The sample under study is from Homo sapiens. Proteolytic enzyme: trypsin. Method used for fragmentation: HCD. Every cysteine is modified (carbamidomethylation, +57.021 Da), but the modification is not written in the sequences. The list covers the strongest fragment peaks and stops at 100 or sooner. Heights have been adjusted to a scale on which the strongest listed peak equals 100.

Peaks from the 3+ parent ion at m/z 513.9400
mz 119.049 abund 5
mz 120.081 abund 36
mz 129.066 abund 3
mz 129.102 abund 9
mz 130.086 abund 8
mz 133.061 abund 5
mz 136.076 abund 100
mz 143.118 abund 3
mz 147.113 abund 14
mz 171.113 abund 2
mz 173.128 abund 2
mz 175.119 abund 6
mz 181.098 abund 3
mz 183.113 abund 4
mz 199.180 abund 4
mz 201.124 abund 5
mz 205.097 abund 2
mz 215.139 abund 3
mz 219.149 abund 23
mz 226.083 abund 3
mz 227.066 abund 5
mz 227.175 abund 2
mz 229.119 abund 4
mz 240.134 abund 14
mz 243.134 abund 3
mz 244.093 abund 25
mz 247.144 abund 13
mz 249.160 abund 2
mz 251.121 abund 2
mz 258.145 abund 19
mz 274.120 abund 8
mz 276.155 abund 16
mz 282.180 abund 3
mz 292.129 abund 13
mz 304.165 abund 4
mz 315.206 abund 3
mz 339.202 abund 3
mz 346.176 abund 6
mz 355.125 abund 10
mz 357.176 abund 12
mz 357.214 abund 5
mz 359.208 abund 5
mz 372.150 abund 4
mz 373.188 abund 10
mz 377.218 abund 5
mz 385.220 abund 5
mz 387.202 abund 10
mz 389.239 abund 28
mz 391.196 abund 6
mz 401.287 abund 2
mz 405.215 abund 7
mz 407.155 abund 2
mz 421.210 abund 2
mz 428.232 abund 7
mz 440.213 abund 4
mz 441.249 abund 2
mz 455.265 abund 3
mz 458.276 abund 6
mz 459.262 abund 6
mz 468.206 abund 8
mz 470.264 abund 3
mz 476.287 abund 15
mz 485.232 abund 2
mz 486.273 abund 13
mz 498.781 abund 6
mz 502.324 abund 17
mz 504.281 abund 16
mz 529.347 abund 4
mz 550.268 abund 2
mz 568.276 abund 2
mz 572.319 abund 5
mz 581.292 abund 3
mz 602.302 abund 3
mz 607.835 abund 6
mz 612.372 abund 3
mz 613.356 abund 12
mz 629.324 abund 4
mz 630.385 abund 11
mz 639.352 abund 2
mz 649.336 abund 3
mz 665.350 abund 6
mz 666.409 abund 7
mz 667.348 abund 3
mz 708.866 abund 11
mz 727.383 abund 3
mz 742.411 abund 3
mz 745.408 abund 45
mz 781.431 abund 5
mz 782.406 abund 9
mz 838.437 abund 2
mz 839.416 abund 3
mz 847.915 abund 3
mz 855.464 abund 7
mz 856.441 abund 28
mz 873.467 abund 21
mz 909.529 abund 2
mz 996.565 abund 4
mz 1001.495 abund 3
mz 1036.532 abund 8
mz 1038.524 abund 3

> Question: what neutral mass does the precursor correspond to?
1538.798 Da, found by subtracting 1.00728 from the m/z and multiplying the difference by 3.

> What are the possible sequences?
{"VFGSLYQDQILEK": "99%"}

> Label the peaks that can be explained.
120.08: F immonium, 129.10: y1-H2O, 130.09: y1-NH3, 136.08: Y immonium, 147.11: y1, 173.13: SL-CO internal, 183.11: SL-H2O internal, 199.18: IL-CO internal, 201.12: SL internal, 205.10: FG internal, 215.14: LE-CO internal, 219.15: a2, 227.18: IL internal, 243.13: LE internal, 244.09: QD internal, 247.14: b2, 258.15: y2-H2O, 276.16: y2, 292.13: YQ internal, 304.17: b3, 372.15: QDQ internal, 373.19: b4-H2O, 389.24: y3, 391.20: b4, 405.22: LYQ internal, 407.16: YQD internal, 421.21: GSLY internal, 428.23: y7-H2O²⁺, 470.26: DQIL internal, 476.29: a5, 485.23: QDQI internal, 486.27: b5-H2O, 502.32: y4, 504.28: b5, 612.37: y5-H2O, 613.36: y5-NH3, 630.39: y5, 639.35: a6, 649.34: b6-H2O, 667.35: b6, 745.41: y6, 855.46: y7-H2O, 856.44: y7-NH3, 873.47: y7, 1036.53: y8
Another precursor seems to contribute: LDQMFSDAFSKDHQLLR, charge 4, m/z 513.51; its peaks: 175.12: y1, 229.12: b2, 357.18: b3, 401.29: y3, 529.35: y4, 781.43: y6, 909.53: y7